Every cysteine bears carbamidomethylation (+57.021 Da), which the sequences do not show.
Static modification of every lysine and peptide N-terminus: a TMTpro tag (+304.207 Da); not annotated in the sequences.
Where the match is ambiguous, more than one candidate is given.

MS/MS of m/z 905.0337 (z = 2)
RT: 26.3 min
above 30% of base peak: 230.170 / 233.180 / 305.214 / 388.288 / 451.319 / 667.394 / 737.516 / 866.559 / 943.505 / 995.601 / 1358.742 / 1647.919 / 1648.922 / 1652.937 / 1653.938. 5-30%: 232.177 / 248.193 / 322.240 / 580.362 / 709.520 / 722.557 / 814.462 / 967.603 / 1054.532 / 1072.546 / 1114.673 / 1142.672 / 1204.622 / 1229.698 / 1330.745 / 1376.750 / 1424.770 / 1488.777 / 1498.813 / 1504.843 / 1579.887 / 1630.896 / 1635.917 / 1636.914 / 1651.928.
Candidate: KEEFSEK
Confidence: firm, 99%
Elemental formula: C63[13C]21H136N12[15N]6O24
Error: +1.5 ppm
Protein: Early endosome antigen 1 (Eea1, A0A8I6AIN6)
Position in protein: 1355-1361
Species: Rattus norvegicus
Measured neutral mass: 1808.053 Da
Annotated peaks: [(451.319, "y1"), (580.362, "y2"), (667.394, "y3"), (814.462, "y4"), (943.505, "y5"), (1072.546, "y6"), (737.516, "b1"), (866.559, "b2"), (995.601, "b3"), (1142.672, "b4"), (1229.698, "b5"), (1358.742, "b6"), (1054.532, "y6-18"), (709.520, "a1"), (967.603, "a3"), (1114.673, "a4"), (1330.745, "a6"), (305.214, "whole tag")]

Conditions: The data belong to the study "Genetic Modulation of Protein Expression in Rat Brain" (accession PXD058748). Sampled organism(s): Rattus norvegicus. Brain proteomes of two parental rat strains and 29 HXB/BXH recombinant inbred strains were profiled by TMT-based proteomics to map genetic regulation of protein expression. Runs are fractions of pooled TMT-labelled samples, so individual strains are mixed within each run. Sample conditions: material: whole brain. The enzyme used for digestion was trypsin. The mass spectrometer used was Orbitrap Fusion, with HCD as the fragmentation method.